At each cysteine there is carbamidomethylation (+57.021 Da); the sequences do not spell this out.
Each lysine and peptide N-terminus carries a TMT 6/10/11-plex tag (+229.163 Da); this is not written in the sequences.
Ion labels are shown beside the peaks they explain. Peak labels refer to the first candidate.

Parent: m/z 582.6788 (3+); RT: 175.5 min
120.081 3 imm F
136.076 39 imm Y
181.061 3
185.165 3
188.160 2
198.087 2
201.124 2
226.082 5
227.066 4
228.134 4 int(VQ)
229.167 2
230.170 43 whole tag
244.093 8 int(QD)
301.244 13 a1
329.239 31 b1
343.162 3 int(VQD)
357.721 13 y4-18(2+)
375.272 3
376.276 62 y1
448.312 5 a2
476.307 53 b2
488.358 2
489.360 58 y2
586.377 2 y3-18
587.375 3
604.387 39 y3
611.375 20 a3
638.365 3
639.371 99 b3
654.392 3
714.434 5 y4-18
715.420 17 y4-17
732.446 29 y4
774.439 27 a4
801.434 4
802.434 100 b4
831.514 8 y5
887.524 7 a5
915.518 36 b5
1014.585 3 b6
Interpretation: VFYYLVQDLK (99%)
Elemental formula: C80[13C]8H134N14[15N]2O20; Monoisotopic mass: 1745.0169 Da; Cleavages seen: 9 of 9; Precursor neutral mass: 1745.015 Da; Residues the ladder does not order: none

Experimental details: Material from Homo sapiens was analysed. Conditions of this sample: material: lung tissue; clinical group: never-smoker lung adenocarcinoma without EGFR or ALK alteration; extract: tryptic peptides, high-pH reversed-phase fraction, global proteome; fraction: 6. Proteolysis was carried out with trypsin. The mass spectrometer used was Q Exactive, with HCD as the fragmentation method.